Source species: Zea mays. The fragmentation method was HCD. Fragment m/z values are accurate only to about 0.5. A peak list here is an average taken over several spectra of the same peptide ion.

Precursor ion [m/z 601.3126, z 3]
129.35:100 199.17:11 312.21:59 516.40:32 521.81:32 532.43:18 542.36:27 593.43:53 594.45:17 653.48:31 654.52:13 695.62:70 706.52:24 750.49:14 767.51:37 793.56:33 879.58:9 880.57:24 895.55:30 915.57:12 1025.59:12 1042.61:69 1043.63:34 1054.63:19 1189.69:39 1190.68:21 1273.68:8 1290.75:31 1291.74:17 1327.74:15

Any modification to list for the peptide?
None.

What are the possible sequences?
TVPDVTFFQNHQIQK (prob. 99%)

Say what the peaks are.
m/z 695.62: y11 2+
m/z 1042.61: y8
m/z 1189.69: y9
m/z 767.51: y6
m/z 1043.63: y8 isotope
m/z 516.40: y4
m/z 521.81: y8 2+
m/z 1290.75: y10
m/z 653.48: y5
m/z 895.55: y7
m/z 1190.68: y9 isotope
m/z 1291.74: y10 isotope
m/z 750.49: y6-NH3
m/z 654.52: y5 isotope
m/z 1025.59: y8-NH3
m/z 879.58: a8
m/z 1273.68: y10-NH3

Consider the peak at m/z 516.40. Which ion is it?
Peak at m/z 516.40, assigned y4: the last 4 residues (QIQK), charge 1+.

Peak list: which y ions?
y4, y5, y6, y7, y8, y9, y10 and y11.